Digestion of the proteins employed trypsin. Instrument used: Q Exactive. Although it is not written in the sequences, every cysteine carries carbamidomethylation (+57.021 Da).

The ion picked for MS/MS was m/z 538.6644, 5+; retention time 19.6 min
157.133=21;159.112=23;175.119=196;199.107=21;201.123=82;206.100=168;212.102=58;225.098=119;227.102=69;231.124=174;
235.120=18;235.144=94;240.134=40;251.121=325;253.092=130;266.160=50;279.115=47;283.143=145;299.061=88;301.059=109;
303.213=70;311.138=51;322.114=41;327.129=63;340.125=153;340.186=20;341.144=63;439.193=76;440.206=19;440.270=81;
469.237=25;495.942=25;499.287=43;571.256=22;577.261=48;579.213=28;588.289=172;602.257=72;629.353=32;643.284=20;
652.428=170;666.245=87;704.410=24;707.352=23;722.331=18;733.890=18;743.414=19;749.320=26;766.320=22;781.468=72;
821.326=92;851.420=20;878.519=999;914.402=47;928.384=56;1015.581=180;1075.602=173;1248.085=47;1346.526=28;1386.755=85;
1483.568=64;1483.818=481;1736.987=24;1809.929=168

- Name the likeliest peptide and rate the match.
  1. MFYVSHDPNDPNEKHPELVHKR	0.99

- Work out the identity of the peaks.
  y1 = 175.119; PE-CO internal = 199.107; PN internal = 212.102; SH internal = 225.098; PE internal = 227.102; HP internal = 235.120; a2 = 251.121; HD internal = 253.092; KH internal = 266.160; b2 = 279.115; FY-CO internal = 283.143; y2 = 303.213; FY internal = 311.138; SHD-H2O internal = 322.114; DPN internal = 327.129; SHD internal = 340.125; PEL internal = 340.186; PNE internal = 341.144; VSHD internal = 439.193; y3 = 440.270; PNEK internal = 469.237; y8-H2O++ = 499.287; y5 = 652.428; PELVHK internal = 704.410; y12-NH3++ = 733.890; y6 = 781.468; y7 = 878.519; y8 = 1015.581; y11 = 1386.755; y12 = 1483.818; y15 = 1809.929

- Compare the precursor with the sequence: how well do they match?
  Calculation gives m/z 538.6646, hence an error of -0.4 ppm.

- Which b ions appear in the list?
  b2.

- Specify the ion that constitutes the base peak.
  The m/z 878.519 peak is y7, meaning the last 7 residues (PELVHKR), charge 1+.

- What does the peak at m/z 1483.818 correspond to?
  The identity of the m/z 1483.818 peak is y12: the last 12 residues (PNEKHPELVHKR), charge 1+.